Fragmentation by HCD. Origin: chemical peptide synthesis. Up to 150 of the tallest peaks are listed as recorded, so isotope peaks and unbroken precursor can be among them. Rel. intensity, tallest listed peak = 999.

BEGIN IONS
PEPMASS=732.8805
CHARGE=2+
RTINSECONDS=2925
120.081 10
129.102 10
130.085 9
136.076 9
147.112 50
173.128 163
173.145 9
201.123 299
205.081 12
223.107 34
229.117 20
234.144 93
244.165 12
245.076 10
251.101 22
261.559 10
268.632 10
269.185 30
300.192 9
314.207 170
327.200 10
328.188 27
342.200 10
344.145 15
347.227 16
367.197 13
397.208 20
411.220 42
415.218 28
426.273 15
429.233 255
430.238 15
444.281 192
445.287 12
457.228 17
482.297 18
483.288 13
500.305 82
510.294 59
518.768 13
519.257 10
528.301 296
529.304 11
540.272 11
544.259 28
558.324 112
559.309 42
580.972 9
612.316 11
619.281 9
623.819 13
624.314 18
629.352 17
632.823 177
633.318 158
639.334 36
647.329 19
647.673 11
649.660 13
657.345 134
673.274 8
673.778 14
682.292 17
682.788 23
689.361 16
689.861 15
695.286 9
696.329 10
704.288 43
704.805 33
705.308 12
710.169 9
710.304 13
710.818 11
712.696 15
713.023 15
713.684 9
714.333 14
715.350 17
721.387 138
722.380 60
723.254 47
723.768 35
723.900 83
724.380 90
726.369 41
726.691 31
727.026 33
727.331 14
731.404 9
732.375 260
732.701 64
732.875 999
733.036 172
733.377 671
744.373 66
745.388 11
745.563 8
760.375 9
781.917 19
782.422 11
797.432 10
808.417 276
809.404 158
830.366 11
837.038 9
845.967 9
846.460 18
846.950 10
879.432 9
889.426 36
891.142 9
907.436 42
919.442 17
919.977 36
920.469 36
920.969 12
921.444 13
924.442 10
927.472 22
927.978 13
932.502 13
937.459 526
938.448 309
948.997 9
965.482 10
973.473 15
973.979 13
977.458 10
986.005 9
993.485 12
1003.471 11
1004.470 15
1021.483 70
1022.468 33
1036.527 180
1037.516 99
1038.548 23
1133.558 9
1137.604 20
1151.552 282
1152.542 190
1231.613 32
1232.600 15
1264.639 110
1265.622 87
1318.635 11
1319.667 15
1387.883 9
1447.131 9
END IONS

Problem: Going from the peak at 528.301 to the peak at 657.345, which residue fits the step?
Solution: The gap is 129.044, which matches glutamate (E), residue mass 129.043.

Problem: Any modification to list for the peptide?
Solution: No modifications to list.

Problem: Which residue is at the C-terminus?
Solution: Lysine, symbol K.

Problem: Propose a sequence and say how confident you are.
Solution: SLLDVESYNPLSK 99%

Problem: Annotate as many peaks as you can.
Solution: y1-H2O at 129.102 | y1-NH3 at 130.085 | Imm-Y at 136.076 | y1 at 147.112 | a2 at 173.128 | b2 at 201.123 | int(SY-CO) at 223.107 | int(LD) at 229.117 | y2 at 234.144 | int(SY) at 251.101 | b3 at 314.207 | int(LDV) at 328.188 | int(LLD) at 342.200 | int(DVE) at 344.145 | y3 at 347.227 | b4-H2O at 411.220 | y4-H2O at 426.273 | b4 at 429.233 | b4 iso1 at 430.238 | y4 at 444.281 | y4 iso1 at 445.287 | int(LDVE) at 457.228 | a5 at 500.305 | b5-H2O at 510.294 | y9²⁺ at 518.768 | b5 at 528.301 | b5 iso1 at 529.304 | y5 at 558.324 | y11-H2O²⁺ at 623.819 | y11-NH3²⁺ at 624.314 | a6 at 629.352 | y11²⁺ at 632.823 | b6-H2O at 639.334 | b6 at 657.345 | y12²⁺ at 689.361 | y12²⁺ iso1 at 689.861 | y6 at 721.387 | b7-H2O at 726.369 | parent²⁺ at 732.875 | parent²⁺ iso1 at 733.377 | b7 at 744.373 | y7 at 808.417 | b8-H2O at 889.426 | b8 at 907.436 | y8-H2O at 919.442 | y8 at 937.459 | a9 at 993.485 | b9-H2O at 1003.471 | b9 at 1021.483 | y9 at 1036.527 | y10 at 1151.552 | b11 at 1231.613 | y11 at 1264.639

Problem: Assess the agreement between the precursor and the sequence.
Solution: Theoretical m/z = 732.8827, thus error = -3.0 ppm.

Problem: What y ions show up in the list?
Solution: y1, y2, y3, y4, y5, y6, y7, y8, y9, y10, y11 and y12.

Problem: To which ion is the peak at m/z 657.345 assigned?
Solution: m/z 657.345 corresponds to b6, i.e. the first 6 residues (SLLDVE), charge 1+.

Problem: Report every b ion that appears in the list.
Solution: b2, b3, b4, b5, b6, b7, b8, b9 and b11.